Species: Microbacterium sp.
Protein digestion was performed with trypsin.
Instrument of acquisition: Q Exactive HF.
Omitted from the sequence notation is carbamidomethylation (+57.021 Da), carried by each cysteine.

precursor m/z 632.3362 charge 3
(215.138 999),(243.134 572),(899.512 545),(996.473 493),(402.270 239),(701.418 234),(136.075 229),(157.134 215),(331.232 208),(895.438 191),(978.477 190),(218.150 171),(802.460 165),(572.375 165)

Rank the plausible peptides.
IEADRFYTPTEAVALAK
Conf.: 99%

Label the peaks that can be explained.
136.08: Imm-Y | 215.14: a2 | 218.15: y2 | 243.13: b2 | 331.23: y3 | 402.27: y4 | 572.38: y6 | 701.42: y7 | 802.46: y8 | 895.44: b7 | 899.51: y9 | 978.48: b8-H2O | 996.47: b8